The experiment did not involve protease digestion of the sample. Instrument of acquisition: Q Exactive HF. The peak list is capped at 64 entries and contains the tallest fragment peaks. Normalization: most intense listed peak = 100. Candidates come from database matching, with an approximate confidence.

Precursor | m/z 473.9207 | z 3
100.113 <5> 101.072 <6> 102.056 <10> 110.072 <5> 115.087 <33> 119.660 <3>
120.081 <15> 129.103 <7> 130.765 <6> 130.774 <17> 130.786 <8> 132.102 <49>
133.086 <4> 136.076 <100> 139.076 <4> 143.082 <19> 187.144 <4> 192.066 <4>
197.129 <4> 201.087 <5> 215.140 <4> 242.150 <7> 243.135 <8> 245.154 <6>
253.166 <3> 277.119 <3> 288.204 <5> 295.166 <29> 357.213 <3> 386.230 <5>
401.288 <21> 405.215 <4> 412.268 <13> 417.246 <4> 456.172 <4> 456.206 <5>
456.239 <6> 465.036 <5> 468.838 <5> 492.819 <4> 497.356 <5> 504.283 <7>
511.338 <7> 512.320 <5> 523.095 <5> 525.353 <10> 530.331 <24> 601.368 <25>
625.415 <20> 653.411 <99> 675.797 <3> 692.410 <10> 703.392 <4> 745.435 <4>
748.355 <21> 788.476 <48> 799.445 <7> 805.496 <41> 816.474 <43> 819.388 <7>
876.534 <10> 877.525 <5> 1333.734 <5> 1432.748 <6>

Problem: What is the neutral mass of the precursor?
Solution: Result 1418.740 Da; calc: (m/z − 1.00728) × 3.

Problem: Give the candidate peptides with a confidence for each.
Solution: KEVFEDAAEIRL, confident, 99%

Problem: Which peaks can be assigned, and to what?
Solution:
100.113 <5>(?) 101.072 <6>(?) 102.056 <10>(imm. E) 110.072 <5>(?) 115.087 <33>(?) 119.660 <3>(?)
120.081 <15>(imm. F) 129.103 <7>(?) 130.765 <6>(?) 130.774 <17>(?) 130.786 <8>(?) 132.102 <49>(y1)
133.086 <4>(?) 136.076 <100>(?) 139.076 <4>(?) 143.082 <19>(?) 187.144 <4>(?) 192.066 <4>(?)
197.129 <4>(?) 201.087 <5>(?) 215.140 <4>(?) 242.150 <7>(?) 243.135 <8>(?) 245.154 <6>(?)
253.166 <3>(?) 277.119 <3>(?) 288.204 <5>(y2) 295.166 <29>(?) 357.213 <3>(b3) 386.230 <5>(?)
401.288 <21>(y3) 405.215 <4>(?) 412.268 <13>(?) 417.246 <4>(?) 456.172 <4>(?) 456.206 <5>(?)
456.239 <6>(?) 465.036 <5>(?) 468.838 <5>(?) 492.819 <4>(?) 497.356 <5>(?) 504.283 <7>(b4)
511.338 <7>(?) 512.320 <5>(y4-H2O) 523.095 <5>(?) 525.353 <10>(?) 530.331 <24>(y4) 601.368 <25>(y5)
625.415 <20>(?) 653.411 <99>(?) 675.797 <3>(?) 692.410 <10>(?) 703.392 <4>(?) 745.435 <4>(?)
748.355 <21>(b6) 788.476 <48>(?) 799.445 <7>(?) 805.496 <41>(?) 816.474 <43>(?) 819.388 <7>(b7)
876.534 <10>(?) 877.525 <5>(?) 1333.734 <5>(?) 1432.748 <6>(?)

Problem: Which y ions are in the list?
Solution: y1, y2, y3, y4 and y5.

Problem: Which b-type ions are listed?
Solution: b3, b4, b6 and b7.